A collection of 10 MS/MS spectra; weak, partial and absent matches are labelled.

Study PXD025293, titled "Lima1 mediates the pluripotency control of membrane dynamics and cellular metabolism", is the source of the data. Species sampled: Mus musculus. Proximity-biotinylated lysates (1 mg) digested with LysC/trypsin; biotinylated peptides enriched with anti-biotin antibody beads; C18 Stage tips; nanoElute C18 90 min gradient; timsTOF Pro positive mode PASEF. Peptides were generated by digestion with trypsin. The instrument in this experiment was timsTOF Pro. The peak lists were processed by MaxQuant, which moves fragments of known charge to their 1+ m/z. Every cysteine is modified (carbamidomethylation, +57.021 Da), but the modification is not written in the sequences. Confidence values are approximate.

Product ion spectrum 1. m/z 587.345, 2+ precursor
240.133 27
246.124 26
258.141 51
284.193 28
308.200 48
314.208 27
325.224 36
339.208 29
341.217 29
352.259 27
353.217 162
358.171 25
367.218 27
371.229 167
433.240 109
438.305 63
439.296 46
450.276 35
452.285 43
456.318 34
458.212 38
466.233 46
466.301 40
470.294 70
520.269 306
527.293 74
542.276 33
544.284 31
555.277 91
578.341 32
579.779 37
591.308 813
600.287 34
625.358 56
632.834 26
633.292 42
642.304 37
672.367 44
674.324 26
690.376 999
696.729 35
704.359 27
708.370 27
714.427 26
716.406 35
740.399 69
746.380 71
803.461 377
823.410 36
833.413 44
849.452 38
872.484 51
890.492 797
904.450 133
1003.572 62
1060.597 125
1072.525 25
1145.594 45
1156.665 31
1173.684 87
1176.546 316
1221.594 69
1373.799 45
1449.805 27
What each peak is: 433.240 [y5], 520.269 [y6 +S], 591.308 [y7 +A], 690.376 [y8 +V], 803.461 [y9 +L], 890.492 [y10 +S], 1003.572 [y11 +L], 1060.597 [y12 +G], 284.193 [b3 +LGL], 371.229 [b4 +S], 672.367 [y8-H2O], 872.484 [y10-H2O], 353.217 [b4-H2O], 466.301 [b5-H2O], 578.341 [parent-H2O++], 1173.684 [parent], 314.208 [internal LSL]
Match: LGLSLVASGGTAK
Estimated probability: 0.99
Next best: -
Bonds covered: 8 of 12 | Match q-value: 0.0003 | Precursor neutral mass: 1172.675 Da

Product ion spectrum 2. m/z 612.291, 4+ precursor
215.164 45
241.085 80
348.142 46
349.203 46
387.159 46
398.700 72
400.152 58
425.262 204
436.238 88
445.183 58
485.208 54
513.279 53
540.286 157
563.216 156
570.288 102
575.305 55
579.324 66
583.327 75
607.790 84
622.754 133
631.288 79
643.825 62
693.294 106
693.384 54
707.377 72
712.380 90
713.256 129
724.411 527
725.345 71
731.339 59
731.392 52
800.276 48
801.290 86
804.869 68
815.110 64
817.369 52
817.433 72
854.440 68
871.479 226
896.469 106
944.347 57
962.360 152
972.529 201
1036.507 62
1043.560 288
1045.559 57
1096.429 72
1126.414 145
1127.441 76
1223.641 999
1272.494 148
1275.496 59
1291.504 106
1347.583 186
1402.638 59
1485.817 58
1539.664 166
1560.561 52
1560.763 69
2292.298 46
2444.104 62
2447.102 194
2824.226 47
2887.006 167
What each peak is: 425.262 [y3 +HIR], 540.286 [y4 +D], 724.411 [y6 +IA], 871.479 [y7 +F], 436.238 [y7++], 972.529 [y8 +T], 1043.560 [y9 +A], 707.377 [y6-NH3], 854.440 [y7-NH3], 513.279 [y9-H2O++], 241.085 [b2-NH3], 713.256 [b6-NH3], 800.276 [b7-NH3], 400.152 [b7-H2O++], 962.360 [b8-H2O], 1126.414 [b9-NH3], 563.216 [b9-H2O++], 1272.494 [b10-H2O], 693.294 [b11-H2O++], 607.790 [parent-H2O++++]
Match: QEGYDHSYYFIATFIADHIR
Estimated probability: 0.90
Next best: -
Bonds covered: 6 of 19 | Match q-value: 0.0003 | Precursor neutral mass: 2445.135 Da

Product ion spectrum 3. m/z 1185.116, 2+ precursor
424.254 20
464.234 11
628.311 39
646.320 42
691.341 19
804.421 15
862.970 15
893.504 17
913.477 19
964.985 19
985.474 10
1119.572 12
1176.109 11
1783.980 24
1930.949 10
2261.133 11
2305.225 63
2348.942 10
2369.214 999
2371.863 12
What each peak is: 691.341 [y6], 804.421 [y7 +L], 646.320 [b7], 913.477 [b10 +PGL], 424.254 [b5-H2O], 628.311 [b7-H2O], 1176.109 [parent-H2O++], 2369.214 [parent]
Match: ALGTVGM(ox)PGLTAYFGLLDICGVK
Estimated probability: 0.60
Next best: -
Precursor neutral mass: 2368.217 Da

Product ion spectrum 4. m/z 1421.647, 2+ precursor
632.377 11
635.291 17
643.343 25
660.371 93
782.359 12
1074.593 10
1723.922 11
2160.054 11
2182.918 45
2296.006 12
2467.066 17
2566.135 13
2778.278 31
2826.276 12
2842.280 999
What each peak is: 635.291 [y5], 782.359 [y6 +F], 2182.918 [y18], 2296.006 [y19 +I], 2467.066 [y21 +GN], 2566.135 [y22 +V], 660.371 [b6], 1074.593 [b10], 643.343 [b6-NH3], 632.377 [a6], 2842.280 [parent]
Match: LYVGNIPFGITEEAMM(diox)DFFNAQM(ox)R
Estimated probability: 0.20
Next best: LYVGNIPFGITEEAM(diox)MDFFNAQM(ox)R (prob. 0.20)
Precursor neutral mass: 2841.279 Da

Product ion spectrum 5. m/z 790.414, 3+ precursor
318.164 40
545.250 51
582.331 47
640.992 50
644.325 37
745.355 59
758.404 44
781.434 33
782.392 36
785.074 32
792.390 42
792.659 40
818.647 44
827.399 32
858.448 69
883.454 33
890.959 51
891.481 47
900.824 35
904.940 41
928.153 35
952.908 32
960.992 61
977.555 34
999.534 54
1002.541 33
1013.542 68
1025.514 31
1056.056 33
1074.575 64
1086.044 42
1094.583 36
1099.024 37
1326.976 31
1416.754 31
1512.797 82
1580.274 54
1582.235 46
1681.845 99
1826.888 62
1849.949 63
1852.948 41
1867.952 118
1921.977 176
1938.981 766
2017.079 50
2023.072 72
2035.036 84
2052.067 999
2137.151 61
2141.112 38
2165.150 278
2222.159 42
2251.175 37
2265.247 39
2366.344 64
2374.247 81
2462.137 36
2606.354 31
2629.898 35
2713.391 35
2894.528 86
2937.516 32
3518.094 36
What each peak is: 318.164 [y3 +LGE], 858.448 [b7], 1681.845 [b14], 890.959 [b15++ +V], 1867.952 [b16 +S], 1938.981 [b17 +A], 2052.067 [b18 +L], 2165.150 [b19 +L], 2222.159 [b20 +G], 1849.949 [b16-H2O], 960.992 [b17-H2O++], 2035.036 [b18-NH3], 2137.151 [a19], 545.250 [internal PNFW]
Match: IPNFWVTTFVNHPQVSALLGE
Estimated probability: 0.30
Next best: -
Precursor neutral mass: 2368.220 Da

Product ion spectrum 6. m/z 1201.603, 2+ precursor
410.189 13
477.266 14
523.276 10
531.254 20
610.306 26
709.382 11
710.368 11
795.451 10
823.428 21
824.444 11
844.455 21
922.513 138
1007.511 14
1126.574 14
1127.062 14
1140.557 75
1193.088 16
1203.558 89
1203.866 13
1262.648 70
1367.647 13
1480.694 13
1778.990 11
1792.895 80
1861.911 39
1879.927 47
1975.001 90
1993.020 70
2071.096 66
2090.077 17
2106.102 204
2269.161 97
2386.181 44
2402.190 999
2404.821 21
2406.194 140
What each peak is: 410.189 [y3 +LYD], 523.276 [y4 +L], 610.306 [y5 +S], 709.382 [y6 +V], 823.428 [y7 +N], 1140.557 [y10 +PGY], 1480.694 [y13 +NPE], 710.368 [b6], 922.513 [b8 +LV], 1262.648 [b11 +NPE], 1792.895 [b16], 1879.927 [b17 +S], 1993.020 [b18 +L], 2106.102 [b19 +L], 2269.161 [b20 +Y], 1861.911 [b17-H2O], 1975.001 [b18-H2O], 1126.574 [b20-NH3++], 1193.088 [parent-NH3++], 2402.190 [parent], 531.254 [internal PGYNV]
Match: RVYGSFLVNPEPGYNVSLLYD
Estimated probability: 0.99
Next best: -
Bonds covered: 10 of 20 | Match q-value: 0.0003 | Precursor neutral mass: 2401.191 Da

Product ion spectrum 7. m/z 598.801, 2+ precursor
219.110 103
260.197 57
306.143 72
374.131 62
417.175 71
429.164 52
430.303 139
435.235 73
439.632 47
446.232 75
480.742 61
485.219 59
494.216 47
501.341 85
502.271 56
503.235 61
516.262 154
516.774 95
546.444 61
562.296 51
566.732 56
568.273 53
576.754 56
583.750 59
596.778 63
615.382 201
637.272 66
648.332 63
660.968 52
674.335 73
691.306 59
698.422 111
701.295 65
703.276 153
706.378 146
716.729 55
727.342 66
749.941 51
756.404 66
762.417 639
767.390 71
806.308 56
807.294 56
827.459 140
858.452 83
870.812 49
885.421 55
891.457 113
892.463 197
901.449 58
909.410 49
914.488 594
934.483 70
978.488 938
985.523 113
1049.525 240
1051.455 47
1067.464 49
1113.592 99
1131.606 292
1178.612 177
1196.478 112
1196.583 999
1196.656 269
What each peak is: 260.197 [y2 +IK], 430.303 [y4 +GI], 501.341 [y5 +A], 615.382 [y6 +N], 762.417 [y7 +M(ox)], 891.457 [y8 +E], 446.232 [y8++], 978.488 [y9 +S], 1049.525 [y10 +A], 219.110 [b2 +FA], 306.143 [b3 +S], 827.459 [y8-CH4SO], 914.488 [y9-CH4SO], 480.742 [y9-H2O++], 985.523 [y10-CH4SO], 516.262 [y10-H2O++], 417.175 [b4-H2O], 806.308 [b8-H2O], 807.294 [b8-NH3]
Match: FASEM(ox)NAGIIK
Estimated probability: 0.99
Next best: -
Bonds covered: 8 of 10 | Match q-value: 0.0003 | Precursor neutral mass: 1195.587 Da

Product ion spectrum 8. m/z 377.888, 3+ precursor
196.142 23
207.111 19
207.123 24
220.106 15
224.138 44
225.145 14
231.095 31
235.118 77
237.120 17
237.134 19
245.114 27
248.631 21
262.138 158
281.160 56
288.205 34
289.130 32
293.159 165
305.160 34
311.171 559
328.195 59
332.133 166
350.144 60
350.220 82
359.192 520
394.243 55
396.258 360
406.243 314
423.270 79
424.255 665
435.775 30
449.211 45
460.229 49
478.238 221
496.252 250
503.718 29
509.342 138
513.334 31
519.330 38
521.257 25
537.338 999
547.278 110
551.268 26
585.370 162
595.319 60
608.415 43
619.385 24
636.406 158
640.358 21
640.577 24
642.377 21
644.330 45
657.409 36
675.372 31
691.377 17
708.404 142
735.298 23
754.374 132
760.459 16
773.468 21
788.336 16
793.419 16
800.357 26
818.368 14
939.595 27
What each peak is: 262.138 [y2 +DK], 359.192 [y3 +P], 496.252 [y4 +H], 248.631 [y4++], 595.319 [y5 +V], 708.404 [y6 +L], 311.171 [b3 +QLS(-h2o)], 424.255 [b4 +I], 537.338 [b5 +L], 636.406 [b6 +V], 773.468 [b7 +H], 245.114 [y2-NH3], 478.238 [y4-H2O], 691.377 [y6-NH3], 224.138 [b2-H2O], 293.159 [b3-H2O], 406.243 [b4-H2O], 519.330 [b5-H2O], 619.385 [b6-NH3], 396.258 [a4], 509.342 [a5], 608.415 [a6], 207.123 [internal HP-CO], 235.118 [internal HP], 237.134 [internal VH], 350.144 [internal HPD], 350.220 [internal LVH], 449.211 [internal VHPD]
Match: QLS(-h2o)ILVHPDK
Estimated probability: 0.70
Next best: -
Precursor neutral mass: 1130.642 Da

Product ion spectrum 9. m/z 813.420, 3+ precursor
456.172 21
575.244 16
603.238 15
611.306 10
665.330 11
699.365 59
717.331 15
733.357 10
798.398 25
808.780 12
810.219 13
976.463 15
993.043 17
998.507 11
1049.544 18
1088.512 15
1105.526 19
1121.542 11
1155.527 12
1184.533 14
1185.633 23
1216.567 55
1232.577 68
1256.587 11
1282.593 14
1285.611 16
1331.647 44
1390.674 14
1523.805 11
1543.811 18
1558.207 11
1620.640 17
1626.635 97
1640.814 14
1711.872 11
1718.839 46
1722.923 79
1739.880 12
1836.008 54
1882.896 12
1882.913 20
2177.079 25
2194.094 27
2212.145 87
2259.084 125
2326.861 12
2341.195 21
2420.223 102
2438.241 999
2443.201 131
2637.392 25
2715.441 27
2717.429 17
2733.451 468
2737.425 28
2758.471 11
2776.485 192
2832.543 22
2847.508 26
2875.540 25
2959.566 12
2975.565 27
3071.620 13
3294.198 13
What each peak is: 699.365 [y7], 1185.633 [y11], 1722.923 [y16], 1836.008 [y17 +L], 2212.145 [y20 +NDF], 2341.195 [y21 +E], 456.172 [b4], 603.238 [b5 +F], 1390.674 [b12], 1640.814 [b14 +LH], 1739.880 [b15 +V], 2177.079 [b20-H2O], 575.244 [a5], 2438.241 [parent]
Match: PENDFLVTSHIHLHVPEGATPK
Estimated probability: 0.90
Next best: -
Bonds covered: 9 of 21 | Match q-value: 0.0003 | Precursor neutral mass: 2437.238 Da

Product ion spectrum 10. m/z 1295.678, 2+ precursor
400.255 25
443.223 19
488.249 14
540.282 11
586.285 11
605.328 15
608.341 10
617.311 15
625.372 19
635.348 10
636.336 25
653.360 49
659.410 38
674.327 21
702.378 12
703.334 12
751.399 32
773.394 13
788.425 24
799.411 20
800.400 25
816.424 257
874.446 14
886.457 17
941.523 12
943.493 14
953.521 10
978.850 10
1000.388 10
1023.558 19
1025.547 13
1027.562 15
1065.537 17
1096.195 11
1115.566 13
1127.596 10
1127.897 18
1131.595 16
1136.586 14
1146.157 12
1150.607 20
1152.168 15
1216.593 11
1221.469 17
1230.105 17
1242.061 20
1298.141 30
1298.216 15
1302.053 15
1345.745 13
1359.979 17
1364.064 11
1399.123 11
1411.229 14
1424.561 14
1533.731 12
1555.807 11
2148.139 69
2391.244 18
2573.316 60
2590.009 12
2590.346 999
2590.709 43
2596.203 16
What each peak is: 400.255 [y4], 674.327 [y6 +CN], 773.394 [y7 +V], 874.446 [y8 +T], 1150.607 [y10 +LY], 2148.139 [y19], 1131.595 [y20++ +N], 443.223 [b4], 540.282 [b5 +P], 653.360 [b6 +L], 816.424 [b7 +Y], 1127.596 [b10 +PIT], 635.348 [b6-H2O], 636.336 [b6-NH3], 788.425 [a7], 2590.346 [parent], 488.249 [internal NPLY]
Match: SIQNPLYPITVDVLYTVCNPVGK
Estimated probability: 0.99
Next best: -
Bonds covered: 11 of 22 | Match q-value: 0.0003 | Precursor neutral mass: 2589.341 Da